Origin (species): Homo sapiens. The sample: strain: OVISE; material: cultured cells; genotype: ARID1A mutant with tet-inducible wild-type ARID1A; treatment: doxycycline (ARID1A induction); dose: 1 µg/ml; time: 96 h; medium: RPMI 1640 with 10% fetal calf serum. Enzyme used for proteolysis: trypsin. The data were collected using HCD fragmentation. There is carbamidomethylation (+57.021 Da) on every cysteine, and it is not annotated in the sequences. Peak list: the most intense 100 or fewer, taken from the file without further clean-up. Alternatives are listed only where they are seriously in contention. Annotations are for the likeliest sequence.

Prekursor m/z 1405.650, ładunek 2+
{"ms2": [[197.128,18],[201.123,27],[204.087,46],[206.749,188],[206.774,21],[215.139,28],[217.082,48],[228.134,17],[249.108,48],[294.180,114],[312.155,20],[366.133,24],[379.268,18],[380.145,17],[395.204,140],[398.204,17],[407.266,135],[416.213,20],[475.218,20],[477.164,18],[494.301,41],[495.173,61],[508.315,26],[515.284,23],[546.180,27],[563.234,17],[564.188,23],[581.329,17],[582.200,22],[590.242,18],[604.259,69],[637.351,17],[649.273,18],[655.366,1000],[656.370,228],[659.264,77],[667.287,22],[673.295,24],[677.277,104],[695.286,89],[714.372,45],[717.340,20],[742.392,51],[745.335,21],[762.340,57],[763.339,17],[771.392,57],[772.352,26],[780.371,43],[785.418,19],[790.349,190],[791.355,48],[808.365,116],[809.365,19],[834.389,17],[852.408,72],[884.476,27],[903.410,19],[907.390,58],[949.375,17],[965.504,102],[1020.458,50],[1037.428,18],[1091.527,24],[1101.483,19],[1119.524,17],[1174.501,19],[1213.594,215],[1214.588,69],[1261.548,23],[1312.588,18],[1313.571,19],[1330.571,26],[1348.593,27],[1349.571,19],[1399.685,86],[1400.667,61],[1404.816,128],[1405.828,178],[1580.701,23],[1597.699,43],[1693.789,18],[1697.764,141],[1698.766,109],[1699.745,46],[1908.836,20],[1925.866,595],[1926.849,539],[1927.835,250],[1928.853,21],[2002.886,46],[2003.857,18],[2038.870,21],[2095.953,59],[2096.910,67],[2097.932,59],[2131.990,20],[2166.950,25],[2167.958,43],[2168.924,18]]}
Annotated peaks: y3 +GYR at 395.20, y5 +YD at 673.30, y7 +SF at 907.39, y8 +L at 1020.46, y9 +A at 1091.53, y14 at 1697.76, y16 +PM at 1925.87, y18 +GI at 2095.95, y19 +A at 2166.95, b5 at 416.21, b6 +V at 515.28, b8 +QA at 714.37, b9 +G at 771.39, b10 +I at 884.48, y16-NH3 at 1908.84, b5-H2O at 398.20, y14 iso1 at 1698.77, y19 iso1 at 2167.96
Matches:
#1 AVSTGVQAGIPMPCFTTALSFYDGYR selected as M+1	fairly high
Elemental formula: C126H189N31O38S2
Calculated monoisotopic mass: 2808.3251 Da
Matched intensity: 21%
Species: Homo sapiens
Precursor neutral mass: 2809.285 Da (M+1 peak)
Residues whose order the peaks leave open: A1-G5, P11-M12, P13-T17, S20-F21, Y22-D23, G24-R26